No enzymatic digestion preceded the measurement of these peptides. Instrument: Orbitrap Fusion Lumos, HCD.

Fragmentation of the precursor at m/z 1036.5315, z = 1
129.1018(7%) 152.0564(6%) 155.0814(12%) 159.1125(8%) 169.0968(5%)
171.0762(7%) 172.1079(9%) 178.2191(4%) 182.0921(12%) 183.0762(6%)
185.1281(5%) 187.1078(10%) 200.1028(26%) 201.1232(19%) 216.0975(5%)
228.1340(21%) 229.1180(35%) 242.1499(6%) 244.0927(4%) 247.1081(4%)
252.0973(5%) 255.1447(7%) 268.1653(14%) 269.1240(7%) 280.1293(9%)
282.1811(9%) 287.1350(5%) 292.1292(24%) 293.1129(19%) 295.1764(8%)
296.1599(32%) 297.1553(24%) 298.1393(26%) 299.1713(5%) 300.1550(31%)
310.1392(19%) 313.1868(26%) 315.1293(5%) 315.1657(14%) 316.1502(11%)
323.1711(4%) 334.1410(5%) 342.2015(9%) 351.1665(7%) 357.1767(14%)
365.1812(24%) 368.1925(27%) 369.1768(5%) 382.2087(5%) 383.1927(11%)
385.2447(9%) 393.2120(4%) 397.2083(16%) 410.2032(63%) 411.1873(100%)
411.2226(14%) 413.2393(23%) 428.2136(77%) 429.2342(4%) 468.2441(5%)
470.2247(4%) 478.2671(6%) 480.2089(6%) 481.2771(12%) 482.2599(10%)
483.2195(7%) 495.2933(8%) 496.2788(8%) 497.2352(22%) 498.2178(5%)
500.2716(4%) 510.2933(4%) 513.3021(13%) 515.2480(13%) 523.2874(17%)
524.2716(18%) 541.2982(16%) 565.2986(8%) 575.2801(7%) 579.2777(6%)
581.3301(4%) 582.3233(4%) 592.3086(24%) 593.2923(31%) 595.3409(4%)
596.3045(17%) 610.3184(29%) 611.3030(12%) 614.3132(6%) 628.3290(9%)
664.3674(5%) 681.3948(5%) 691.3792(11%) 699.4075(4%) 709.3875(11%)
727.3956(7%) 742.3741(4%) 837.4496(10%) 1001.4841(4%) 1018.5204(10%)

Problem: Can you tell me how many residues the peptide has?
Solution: A total of 9 residues.

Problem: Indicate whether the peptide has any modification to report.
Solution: No modifications to list.

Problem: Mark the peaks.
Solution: 310.1392 y_2+ +QY | 200.1028 b_2+ +QA | 313.1868 b_3+ +L | 428.2136 b_4+ +D | 541.2982 b_5+ +L | 628.3290 b_6+ +S | 727.3956 b_7+ +V | 292.1292 y_2-H2O+ | 410.2032 b_4-H2O+ | 411.1873 b_4-NH3+ | 523.2874 b_5-H2O+ | 524.2716 b_5-NH3+ | 610.3184 b_6-H2O+ | 611.3030 b_6-NH3+ | 709.3875 b_7-H2O+ | 172.1079 a_2+ | 513.3021 a_5+ | 699.4075 a_7+ | 1018.5204 precursor-H2O+ | 297.1553 internal SVQ-H2O | 298.1393 internal DLS-H2O | 300.1550 internal ALD | 315.1657 internal SVQ | 316.1502 internal DLS | 342.2015 internal LDL | 413.2393 internal ALDL | 429.2342 internal LDLS

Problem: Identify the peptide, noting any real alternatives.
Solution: QALDLSVQY - 0.99

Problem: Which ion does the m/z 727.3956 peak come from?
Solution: At m/z 727.3956: b_7+, corresponding to the first 7 residues (QALDLSV), charge 1+.

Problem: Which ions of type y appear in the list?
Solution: y2.

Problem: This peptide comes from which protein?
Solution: Sialic acid-binding Ig-like lectin 11 (SIGLEC11, Q96RL6), residues 345 to 353.